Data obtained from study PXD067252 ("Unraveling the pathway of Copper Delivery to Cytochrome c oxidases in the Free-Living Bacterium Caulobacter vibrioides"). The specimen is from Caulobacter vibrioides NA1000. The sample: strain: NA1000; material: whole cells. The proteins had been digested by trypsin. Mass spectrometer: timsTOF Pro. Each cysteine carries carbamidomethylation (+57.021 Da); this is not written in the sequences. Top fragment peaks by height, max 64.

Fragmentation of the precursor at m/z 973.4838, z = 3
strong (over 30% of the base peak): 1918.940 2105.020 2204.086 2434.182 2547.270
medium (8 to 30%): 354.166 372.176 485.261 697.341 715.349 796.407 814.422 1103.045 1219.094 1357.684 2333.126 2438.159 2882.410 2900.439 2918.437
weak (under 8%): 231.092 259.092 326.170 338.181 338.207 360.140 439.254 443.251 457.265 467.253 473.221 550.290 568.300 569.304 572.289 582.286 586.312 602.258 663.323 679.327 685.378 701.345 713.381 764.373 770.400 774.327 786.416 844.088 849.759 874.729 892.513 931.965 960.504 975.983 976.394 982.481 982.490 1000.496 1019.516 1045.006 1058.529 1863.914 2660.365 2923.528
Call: EELLTEVWGYNAGVTTHTLETHVYR
Conf.: fairly high
Molecular formula: C131H196N34O42; Intensity explained: 73%; Bond coverage: 9 of 24; Protein: Two-component response regulator cenR (cenR, A0A0H3CEJ4); Species: Caulobacter vibrioides
Annotated peaks:
259.09: b(2)+
338.18: y(2)+
354.17: b(3)-H2O+
372.18: b(3)+
443.25: int. LTEV
457.27: a(4)+
467.25: b(4)-H2O+
485.26: b(4)+
568.30: b(5)-H2O+
586.31: b(5)+
697.34: b(6)-H2O+
715.35: b(6)+
796.41: b(7)-H2O+
814.42: b(7)+
849.76: y(22)+++
982.49: b(8)-H2O+
1000.50: b(8)+
1357.68: y(11)+
1918.94: y(17)+
2105.02: y(18)+
2204.09: y(19)+
2333.13: y(20)+
2434.18: y(21)+
2547.27: y(22)+
2660.37: y(23)+
2918.44: parent+